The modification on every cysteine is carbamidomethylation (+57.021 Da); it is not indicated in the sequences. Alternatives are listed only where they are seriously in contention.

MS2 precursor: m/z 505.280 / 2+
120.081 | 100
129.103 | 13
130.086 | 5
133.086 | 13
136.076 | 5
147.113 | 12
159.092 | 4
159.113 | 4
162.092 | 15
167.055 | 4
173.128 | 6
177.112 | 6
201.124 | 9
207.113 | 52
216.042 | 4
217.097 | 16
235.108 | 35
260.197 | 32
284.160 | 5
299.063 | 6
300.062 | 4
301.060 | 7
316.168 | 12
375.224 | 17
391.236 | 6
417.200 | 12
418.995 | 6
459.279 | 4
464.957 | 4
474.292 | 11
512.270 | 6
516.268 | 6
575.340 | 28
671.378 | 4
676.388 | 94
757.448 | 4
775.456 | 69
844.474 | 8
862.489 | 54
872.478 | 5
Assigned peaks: y1 +K (147.113), y2 +L (260.197), y3 +D (375.224), y4 +V (474.292), y5 +T (575.340), y6 +T (676.388), y7 +V (775.456), y8 +S (862.489), b2 +FS (235.108), y1-H2O (129.103), y1-NH3 (130.086), y7-H2O (757.448), y8-H2O (844.474), b2-H2O (217.097), b3-H2O (316.168), a2 (207.113), int(VT-CO) (173.128), int(VT) (201.124), int(TTVD) (417.200), F immonium (120.081)
Leading candidate: FSVTTVDLK
Match probability: 0.99
Theoretical neutral mass: 1008.5492 Da
Bond coverage: 8 of 8
Source protein: Chloride intracellular channel protein 4 (CLIC4, Q9Y696)
Protein positions: 52-60
Precursor neutral mass: 1008.545 Da
Residues whose order the peaks leave open: none

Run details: Derived from Homo sapiens. Note that fragmentation was by HCD.